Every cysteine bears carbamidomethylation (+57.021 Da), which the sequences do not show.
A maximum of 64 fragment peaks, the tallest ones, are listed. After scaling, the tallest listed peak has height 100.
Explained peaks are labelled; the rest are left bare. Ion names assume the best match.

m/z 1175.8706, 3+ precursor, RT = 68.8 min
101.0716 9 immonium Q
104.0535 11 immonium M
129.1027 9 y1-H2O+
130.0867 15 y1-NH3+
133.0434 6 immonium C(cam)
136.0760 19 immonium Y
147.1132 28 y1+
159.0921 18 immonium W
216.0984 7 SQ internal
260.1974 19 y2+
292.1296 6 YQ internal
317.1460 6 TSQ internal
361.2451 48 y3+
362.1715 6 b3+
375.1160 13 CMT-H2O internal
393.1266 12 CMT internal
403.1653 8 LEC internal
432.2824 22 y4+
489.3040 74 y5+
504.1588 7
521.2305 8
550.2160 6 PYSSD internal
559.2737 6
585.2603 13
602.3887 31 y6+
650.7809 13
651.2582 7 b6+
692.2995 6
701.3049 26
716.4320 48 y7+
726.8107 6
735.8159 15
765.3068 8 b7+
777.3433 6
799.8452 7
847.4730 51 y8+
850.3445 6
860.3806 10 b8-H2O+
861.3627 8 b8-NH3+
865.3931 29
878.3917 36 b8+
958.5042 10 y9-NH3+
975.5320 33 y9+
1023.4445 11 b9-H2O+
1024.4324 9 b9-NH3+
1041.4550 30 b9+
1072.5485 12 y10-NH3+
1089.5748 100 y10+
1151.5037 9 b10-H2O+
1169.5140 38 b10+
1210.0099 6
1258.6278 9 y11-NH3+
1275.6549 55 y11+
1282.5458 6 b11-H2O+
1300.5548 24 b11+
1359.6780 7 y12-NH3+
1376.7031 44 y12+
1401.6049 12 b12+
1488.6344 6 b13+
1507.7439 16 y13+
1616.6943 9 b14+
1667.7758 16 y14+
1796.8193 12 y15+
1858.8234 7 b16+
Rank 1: TPYSSDNLYQMTSQLECMTWNQMNLGATLK (95%)
Formula: C150H233N39O51S4
Explained intensity: 87%
Species: Homo sapiens
Observed mass: 3524.590 Da

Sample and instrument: Sample origin: Homo sapiens. Sample conditions: strain: U2OS; material: cells; method: Q Exactive HF; fraction: F6. Digested with trypsin. Fragmentation | HCD.